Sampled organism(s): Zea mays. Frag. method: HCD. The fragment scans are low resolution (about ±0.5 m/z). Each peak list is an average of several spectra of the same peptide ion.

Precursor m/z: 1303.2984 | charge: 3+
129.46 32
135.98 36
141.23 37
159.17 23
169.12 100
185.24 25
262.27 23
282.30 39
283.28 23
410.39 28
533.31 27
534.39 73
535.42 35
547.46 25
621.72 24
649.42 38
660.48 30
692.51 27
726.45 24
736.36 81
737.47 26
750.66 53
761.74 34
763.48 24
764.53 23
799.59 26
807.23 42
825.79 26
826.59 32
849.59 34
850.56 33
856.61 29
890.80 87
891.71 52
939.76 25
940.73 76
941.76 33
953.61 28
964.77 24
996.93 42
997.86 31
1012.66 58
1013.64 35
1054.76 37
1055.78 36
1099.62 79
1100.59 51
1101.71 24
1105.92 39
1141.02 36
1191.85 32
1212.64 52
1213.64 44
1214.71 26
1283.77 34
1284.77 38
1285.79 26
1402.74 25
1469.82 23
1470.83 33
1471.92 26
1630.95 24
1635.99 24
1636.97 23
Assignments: 262.27 (y2), 534.39 (y5), 649.42 (y6), 736.36 (y7), 849.59 (y8), 1012.66 (y9), 1099.62 (y10), 1212.64 (y11), 1283.77 (y12), 1469.82 (y13), 169.12 (b2), 282.30 (b3), 1054.76 (b10), 1191.85 (b11), 761.74 (b14(2+)), 890.80 (b16(2+)), 996.93 (b18(2+)), 141.23 (a2), 135.98 (immonium Y), 159.17 (immonium W), 535.42 (y5 13C), 737.47 (y7 13C), 1013.64 (y9 13C), 1100.59 (y10 13C), 1213.64 (y11 13C)
Top hit: PALPALQHLIHSQDEEVLTDAC[+57.0215]WALSYLSDGTNDK [0.99]
Modified residues: carbamidomethylation on C22; Calculated monoisotopic mass: 3906.8734 Da